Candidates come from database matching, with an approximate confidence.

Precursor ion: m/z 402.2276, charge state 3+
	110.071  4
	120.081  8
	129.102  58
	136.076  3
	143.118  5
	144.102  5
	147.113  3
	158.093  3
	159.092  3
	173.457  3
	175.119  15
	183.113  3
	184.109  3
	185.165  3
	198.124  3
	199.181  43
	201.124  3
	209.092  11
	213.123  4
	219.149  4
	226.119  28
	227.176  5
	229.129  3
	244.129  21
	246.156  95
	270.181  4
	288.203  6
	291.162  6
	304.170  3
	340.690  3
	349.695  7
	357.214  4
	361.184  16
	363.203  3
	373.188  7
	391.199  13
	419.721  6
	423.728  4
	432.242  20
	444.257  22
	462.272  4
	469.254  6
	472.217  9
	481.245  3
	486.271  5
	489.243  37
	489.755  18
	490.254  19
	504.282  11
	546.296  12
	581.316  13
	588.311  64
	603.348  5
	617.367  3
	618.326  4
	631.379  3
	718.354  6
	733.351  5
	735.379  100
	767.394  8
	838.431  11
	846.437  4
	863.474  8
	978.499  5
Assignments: y(1) = 175.119 | y(2) = 246.156 | y(3) = 361.184 | y(4) = 489.243 | y(5) = 588.311 | y(6) = 735.379 | y(7) = 863.474 | y(7)²⁺ = 432.242 | y(8) = 978.499 | y(8)²⁺ = 489.755 | y(9)²⁺ = 546.296 | b(2) = 227.176 | b(5) = 617.367 | y(1)-NH3 = 158.093 | y(2)-NH3 = 229.129 | y(4)-NH3 = 472.217 | y(6)-NH3 = 718.354 | y(7)-NH3²⁺ = 423.728 | y(8)-NH3²⁺ = 481.245 | a(2) = 199.181 | DK internal = 244.129 | LDK internal = 357.214 | DKF internal = 391.199 | LDKF internal = 504.282 | immonium F = 120.081 | y(8)²⁺+i = 490.254
Suggested sequence: LLDKFVQDAR
Probability: 99%
Error: -0.2 ppm; Matched intensity: 66%; Bonds covered: 9 of 9; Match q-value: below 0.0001; Measured neutral mass: 1203.661 Da; Residues whose order the peaks leave open: none

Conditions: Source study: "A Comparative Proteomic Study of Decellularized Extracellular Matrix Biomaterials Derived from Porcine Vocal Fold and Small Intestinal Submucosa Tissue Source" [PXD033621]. The specimen is from Sus scrofa. Sample conditions: material: vocal fold; treatment: native (not decellularized). Protease used: trypsin. MS/MS acquired on Orbitrap Fusion.